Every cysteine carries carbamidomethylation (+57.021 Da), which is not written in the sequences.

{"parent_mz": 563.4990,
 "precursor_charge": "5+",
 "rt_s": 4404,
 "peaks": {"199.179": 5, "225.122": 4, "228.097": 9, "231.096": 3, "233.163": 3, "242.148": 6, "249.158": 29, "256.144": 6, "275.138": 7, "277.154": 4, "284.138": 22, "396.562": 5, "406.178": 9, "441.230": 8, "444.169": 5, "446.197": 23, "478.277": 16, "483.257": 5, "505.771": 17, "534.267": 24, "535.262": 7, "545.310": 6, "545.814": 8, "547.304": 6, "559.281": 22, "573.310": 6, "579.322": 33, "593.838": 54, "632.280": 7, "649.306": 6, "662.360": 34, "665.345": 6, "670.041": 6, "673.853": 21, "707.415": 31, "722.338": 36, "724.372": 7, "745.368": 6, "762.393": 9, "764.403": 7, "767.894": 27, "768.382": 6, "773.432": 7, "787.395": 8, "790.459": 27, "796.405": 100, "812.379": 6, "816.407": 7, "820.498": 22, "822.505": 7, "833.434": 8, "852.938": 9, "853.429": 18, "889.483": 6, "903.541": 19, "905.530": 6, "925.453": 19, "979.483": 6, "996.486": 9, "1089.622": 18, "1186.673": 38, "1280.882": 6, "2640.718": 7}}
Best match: IYGKWYNLAIGSTCPWLKKIMDR - secure
Monoisotopic mass: 2812.4557 Da
Share of listed intensity explained: 56%
Bonds covered: 13 of 22
Order taken from the database: I1-Y2, G3-N7, L8-A9, I20-R23
Explained peaks: 242.15: int AIG, 249.16: a2, 256.14: int PW-CO, 277.15: b2, 284.14: int PW, 444.17: int CPW, 483.26: y11(3+), 534.27: y4, 535.26: int YGKW, 545.31: y8(2+), 593.84: y9(2+), 662.36: y5, 665.35: y10-NH3(2+), 673.85: y10(2+), 724.37: y11(2+), 767.89: y12(2+), 773.43: y6-NH3, 787.40: y13-H2O(2+), 790.46: y6, 796.41: y13(2+), 852.94: y14(2+), 903.54: y7, 925.45: b7, 1089.62: y8, 1186.67: y9

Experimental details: Origin (species): Homo sapiens. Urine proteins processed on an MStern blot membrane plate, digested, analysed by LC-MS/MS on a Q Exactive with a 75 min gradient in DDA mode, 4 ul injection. Sample conditions: material: urine; method: MStern blot, Q Exactive, 75 min gradient, DDA. Cleavage enzyme: trypsin. Fragmentation mode: HCD.